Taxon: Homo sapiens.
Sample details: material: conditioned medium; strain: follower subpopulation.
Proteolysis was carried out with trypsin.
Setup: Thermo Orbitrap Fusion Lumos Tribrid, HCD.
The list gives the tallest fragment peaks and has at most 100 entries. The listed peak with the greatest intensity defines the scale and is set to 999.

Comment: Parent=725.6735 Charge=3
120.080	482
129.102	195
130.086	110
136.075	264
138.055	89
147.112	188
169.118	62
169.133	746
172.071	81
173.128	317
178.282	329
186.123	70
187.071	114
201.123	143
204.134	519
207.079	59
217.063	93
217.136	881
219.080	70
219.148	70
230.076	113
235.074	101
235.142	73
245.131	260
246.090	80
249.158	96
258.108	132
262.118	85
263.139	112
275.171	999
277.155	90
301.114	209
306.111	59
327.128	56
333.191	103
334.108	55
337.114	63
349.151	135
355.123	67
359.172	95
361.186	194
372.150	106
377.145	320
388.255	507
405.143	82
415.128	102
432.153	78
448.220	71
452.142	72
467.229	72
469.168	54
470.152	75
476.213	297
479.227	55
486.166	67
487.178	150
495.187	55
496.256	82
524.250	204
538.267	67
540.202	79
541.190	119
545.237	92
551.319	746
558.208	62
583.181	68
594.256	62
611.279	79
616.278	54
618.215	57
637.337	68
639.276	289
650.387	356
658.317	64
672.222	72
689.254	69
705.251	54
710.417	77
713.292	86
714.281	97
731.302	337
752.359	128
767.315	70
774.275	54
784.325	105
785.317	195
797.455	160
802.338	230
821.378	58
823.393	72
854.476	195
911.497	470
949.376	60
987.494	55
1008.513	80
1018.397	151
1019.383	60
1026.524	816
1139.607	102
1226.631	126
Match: IMNGEADAM(ox)SLDGGFVYIAGK
Assignment confidence: 99%
Molecular formula: C94H147N23O32S2; Monoisotopic mass: 2174.0024 Da; Share of listed intensity explained: 72%; Backbone bonds with an ion: 18 of 20; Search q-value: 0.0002; From protein: Serotransferrin (TF, P02787); Position in protein: 400-420; Organism: Homo sapiens; Residues whose order the peaks leave open: I1-M2, G4-E5
Peak labels:
mz,ion
147.112,y1
204.134,y2
275.171,y3
388.255,y4
551.319,y5
650.387,y6
797.455,y7
854.476,y8
911.497,y9
1026.524,y10
1139.607,y11
1226.631,y12
245.131,b2
359.172,b3
545.237,b5
616.278,b6
731.302,b7
802.338,b8
949.376,b9
129.102,y1-H2O
130.086,y1-NH3
186.123,y2-H2O
1008.513,y10-H2O
713.292,b7-H2O
714.281,b7-NH3
784.325,b8-H2O
785.317,b8-NH3
1018.397,b10-H2O
1019.383,b10-NH3
217.136,a2
172.071,internal NG
173.128,internal SL-CO
187.071,internal GE
201.123,internal SL
207.079,internal M(ox)S-CO
217.063,internal M(ox)S-H2O
219.080,internal AM(ox)
230.076,internal DGG
235.074,internal M(ox)S
235.142,internal VY-CO
246.090,internal MN
249.158,internal YI-CO
258.108,internal GEA
262.118,internal GGF
263.139,internal VY
277.155,internal YI
301.114,internal NGE
306.111,internal AM(ox)S
334.108,internal DAM(ox)
361.186,internal GGFV
372.150,internal NGEA
377.145,internal DGGF
405.143,internal ADAM(ox)
432.153,internal MNGE
467.229,internal GFVY
120.080,immonium F
136.075,immonium Y